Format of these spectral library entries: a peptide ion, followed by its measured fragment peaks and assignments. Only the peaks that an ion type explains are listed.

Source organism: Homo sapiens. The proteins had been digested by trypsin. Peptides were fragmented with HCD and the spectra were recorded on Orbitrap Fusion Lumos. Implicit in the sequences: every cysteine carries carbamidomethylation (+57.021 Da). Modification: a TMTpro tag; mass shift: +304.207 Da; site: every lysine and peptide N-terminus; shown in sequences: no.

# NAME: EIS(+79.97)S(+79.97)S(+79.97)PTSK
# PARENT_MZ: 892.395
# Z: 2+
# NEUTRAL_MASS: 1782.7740
idx | m/z | relative abundance % | ion
----- | ----- | ----- | -----
1 | 305.214 | 16 | cleaved tag
2 | 406.262 | 10 | a1
3 | 434.257 | 65 | b1
4 | 451.319 | 32 | y1
5 | 519.346 | 8 | a2
6 | 538.352 | 24 | y2
7 | 547.341 | 47 | b2
8 | 616.362 | 23 | b3-98
9 | 639.399 | 5 | y3
10 | 718.440 | 7 | y4-18
11 | 736.451 | 100 | y4
12 | 805.473 | 13 | y5-98
13 | 843.406 | 68 | p-98^2
14 | 1252.552 | 5 | y8-98
Certainty: 99%

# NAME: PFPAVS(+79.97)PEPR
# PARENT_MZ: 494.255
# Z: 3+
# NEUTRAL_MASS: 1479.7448
idx | m/z | relative abundance % | ion
----- | ----- | ----- | -----
1 | 120.080 | 2 | F immonium
2 | 141.102 | 7 | internal PA-28
3 | 169.097 | 9 | internal PA
4 | 175.118 | 4 | y1
5 | 199.107 | 1 | internal PE-28
6 | 227.102 | 1 | internal PE
7 | 249.637 | 7 | y4^2
8 | 255.144 | 6 | y2-17
9 | 267.073 | 2 | internal VS(+79.97)
10 | 272.171 | 40 | y2
11 | 284.147 | 3 | y5-98^2
12 | 305.214 | 37 | cleaved tag
13 | 333.681 | 7 | y6-98^2
14 | 369.200 | 1 | y7-98^2
15 | 374.272 | 2 | a1
16 | 383.203 | 1 | y3-18
17 | 401.213 | 3 | y3
18 | 402.266 | 1 | b1
19 | 417.726 | 10 | y8-98^2
20 | 466.715 | 4 | y8^2
21 | 498.266 | 32 | y4
22 | 521.340 | 29 | a2
23 | 549.335 | 100 | b2
24 | 567.287 | 22 | y5-98
25 | 646.387 | 1 | b3
26 | 647.254 | 1 | y5-18
27 | 665.264 | 4 | y5
28 | 666.355 | 41 | y6-98
29 | 689.429 | 7 | a4
30 | 717.424 | 24 | b4
31 | 737.392 | 35 | y7-98
32 | 764.331 | 2 | y6
33 | 834.444 | 25 | y8-98
34 | 835.369 | 4 | y7
35 | 885.513 | 2 | b6-98
36 | 932.421 | 3 | y8
37 | 981.513 | 1 | y9-98
Certainty: 99%